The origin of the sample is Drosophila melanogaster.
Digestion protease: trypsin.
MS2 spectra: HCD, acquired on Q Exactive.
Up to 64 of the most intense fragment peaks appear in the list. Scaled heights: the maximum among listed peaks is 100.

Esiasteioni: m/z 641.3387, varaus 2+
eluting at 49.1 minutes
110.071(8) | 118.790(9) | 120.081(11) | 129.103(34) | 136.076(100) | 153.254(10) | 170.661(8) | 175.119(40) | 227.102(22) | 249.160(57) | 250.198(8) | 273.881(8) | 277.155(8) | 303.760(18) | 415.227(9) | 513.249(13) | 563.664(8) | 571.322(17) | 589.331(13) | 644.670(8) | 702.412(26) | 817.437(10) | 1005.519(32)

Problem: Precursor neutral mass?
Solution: The m/z less the proton mass (1.00728), all multiplied by 2, is 1280.663 Da.

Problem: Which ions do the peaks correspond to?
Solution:
175.119  y(1)
589.331  y(5)
702.412  y(6)
817.437  y(7)
1005.519  y(9)
277.155  b(2)
571.322  y(5)-H2O
249.160  a(2)
136.076  Y immonium

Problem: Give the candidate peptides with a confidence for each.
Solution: YITSDLSVIDR
Reliability: confident

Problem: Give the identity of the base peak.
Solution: It is Y immonium at m/z 136.076: the immonium ion of tyrosine.

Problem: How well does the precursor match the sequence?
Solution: m/z (calc) = 641.3379; error = +1.3 ppm.